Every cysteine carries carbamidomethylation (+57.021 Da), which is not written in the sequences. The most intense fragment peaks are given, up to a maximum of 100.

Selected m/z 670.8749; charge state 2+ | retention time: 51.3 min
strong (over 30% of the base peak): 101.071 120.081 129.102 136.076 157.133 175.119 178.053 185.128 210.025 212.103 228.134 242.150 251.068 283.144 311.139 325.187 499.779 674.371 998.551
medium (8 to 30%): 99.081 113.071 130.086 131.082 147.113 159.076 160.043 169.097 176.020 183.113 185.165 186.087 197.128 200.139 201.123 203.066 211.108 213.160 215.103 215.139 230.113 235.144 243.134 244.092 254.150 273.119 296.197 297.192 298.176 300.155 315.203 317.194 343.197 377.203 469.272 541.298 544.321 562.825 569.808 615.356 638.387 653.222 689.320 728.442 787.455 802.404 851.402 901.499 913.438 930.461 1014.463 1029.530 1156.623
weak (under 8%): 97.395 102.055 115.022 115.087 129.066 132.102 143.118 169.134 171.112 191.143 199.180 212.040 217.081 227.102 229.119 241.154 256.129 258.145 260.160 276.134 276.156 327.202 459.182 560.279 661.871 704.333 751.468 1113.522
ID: LAGTPNIPSITEK [very strong]
Formula: C59H101N15O20; Monoisotopic mass: 1339.7347 Da; Precursor mass error: +0.4 ppm; Matched intensity: 41%; Backbone bonds with an ion: 9 of 12; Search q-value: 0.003; Stretches of unproven order: L1-A2, P8-I10
Explained peaks:
* 102.055 = immonium E
* 129.102 = y1-H2O
* 130.086 = y1-NH3
* 147.113 = y1
* 157.133 = a2
* 185.128 = b2
* 212.103 = AGT-H2O internal
* 230.113 = AGT internal
* 242.150 = b3
* 256.129 = GTP internal
* 258.145 = y2-H2O
* 276.156 = y2
* 298.176 = IPS internal
* 315.203 = a4
* 325.187 = b4-H2O
* 343.197 = b4
* 377.203 = y3
* 499.779 = y9++
* 541.298 = y10-H2O++
* 569.808 = y11-H2O++
* 661.871 = precursor-H2O++
* 674.371 = y6
* 787.455 = y7
* 901.499 = y8
* 998.551 = y9
* 1156.623 = y11

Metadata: Enzymatic digestion was performed using trypsin. Instrument = Q Exactive; fragmentation = HCD.